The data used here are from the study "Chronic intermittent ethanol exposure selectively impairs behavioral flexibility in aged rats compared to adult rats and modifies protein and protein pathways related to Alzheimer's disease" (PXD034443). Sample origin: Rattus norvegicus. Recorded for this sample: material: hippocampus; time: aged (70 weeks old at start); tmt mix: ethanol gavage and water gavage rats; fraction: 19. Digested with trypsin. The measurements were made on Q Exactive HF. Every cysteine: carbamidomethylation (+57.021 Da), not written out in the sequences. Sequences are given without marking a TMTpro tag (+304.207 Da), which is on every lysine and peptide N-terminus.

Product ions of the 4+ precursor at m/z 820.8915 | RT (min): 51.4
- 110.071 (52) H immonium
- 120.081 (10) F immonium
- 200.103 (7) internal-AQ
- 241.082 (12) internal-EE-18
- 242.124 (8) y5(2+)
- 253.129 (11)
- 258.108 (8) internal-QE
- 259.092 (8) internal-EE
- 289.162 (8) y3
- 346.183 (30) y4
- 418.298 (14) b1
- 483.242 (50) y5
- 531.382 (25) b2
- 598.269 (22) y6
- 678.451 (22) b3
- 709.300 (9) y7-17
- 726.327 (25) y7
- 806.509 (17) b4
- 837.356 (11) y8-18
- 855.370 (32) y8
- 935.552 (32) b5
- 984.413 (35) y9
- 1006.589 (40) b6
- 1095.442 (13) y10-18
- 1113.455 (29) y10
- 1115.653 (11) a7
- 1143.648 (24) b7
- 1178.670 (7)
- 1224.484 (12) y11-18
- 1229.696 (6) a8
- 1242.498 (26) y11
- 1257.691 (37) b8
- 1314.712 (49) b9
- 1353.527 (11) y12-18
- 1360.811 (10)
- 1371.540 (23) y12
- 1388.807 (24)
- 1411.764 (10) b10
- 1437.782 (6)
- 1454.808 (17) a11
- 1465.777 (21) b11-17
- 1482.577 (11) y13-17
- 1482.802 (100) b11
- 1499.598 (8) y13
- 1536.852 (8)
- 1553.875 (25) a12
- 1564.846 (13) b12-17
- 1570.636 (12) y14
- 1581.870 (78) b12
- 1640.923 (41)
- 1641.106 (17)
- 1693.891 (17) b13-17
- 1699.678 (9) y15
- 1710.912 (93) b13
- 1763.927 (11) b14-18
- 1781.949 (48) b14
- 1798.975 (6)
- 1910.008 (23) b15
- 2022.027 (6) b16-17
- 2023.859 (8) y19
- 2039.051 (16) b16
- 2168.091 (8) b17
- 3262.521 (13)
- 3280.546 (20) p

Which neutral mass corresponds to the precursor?
M = (m/z − 1.00728) × 4 = 3279.537 Da.

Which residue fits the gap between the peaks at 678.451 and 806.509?
Delta = 128.058; match: glutamine (Q) (residue mass 128.059).

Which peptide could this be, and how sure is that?
LLFQEAHNGPAVEAQEEEEEQDHGGGR
Confidence in the match: 0.99
Alternative assignments: none close

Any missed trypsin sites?
The peptide contains none.

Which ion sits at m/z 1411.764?
Identity of m/z 1411.764: b10 - the first 10 residues (LLFQEAHNGP), charge 1+.

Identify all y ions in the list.
y3, y4, y5, y6, y7, y8, y9, y10, y11, y12, y13, y14, y15 and y19.